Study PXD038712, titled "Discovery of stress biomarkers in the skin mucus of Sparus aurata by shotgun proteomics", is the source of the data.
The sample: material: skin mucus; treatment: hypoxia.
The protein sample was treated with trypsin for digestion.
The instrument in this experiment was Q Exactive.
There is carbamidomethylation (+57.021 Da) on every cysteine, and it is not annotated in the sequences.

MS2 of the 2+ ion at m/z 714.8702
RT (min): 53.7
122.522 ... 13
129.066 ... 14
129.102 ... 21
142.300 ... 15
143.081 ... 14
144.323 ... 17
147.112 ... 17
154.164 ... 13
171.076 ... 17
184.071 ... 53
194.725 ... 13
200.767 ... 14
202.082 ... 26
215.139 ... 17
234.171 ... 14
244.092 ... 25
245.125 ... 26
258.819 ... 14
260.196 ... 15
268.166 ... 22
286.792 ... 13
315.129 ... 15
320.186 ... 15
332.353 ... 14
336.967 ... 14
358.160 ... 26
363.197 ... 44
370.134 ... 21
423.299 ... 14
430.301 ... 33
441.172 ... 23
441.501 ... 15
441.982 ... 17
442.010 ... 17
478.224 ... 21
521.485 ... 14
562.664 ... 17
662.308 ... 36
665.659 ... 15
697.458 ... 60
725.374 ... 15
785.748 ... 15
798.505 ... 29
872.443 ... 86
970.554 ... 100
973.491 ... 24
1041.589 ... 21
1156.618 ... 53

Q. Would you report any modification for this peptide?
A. No modification to report.

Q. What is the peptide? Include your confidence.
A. GSGADAGDTPAVLAVK
Assignment confidence: secure, 99%

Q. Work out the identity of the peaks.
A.
- y1-H2O, 129.102
- y1, 147.112
- b3-H2O, 184.071
- b3, 202.082
- internal GAD, 244.092
- internal PAV, 268.166
- internal GADA, 315.129
- b5-H2O, 370.134
- y4, 430.301
- b6-H2O, 441.172
- y7, 697.458
- y8, 798.505
- y10, 970.554
- y11, 1041.589
- y12, 1156.618
Apparently also in the isolation window: IEDVTPIPSDSTR, 2+, precursor 715.36. Ions: b3 358.160, y3 363.197, y4 478.224, y6 662.308, y8 872.443, y9 973.491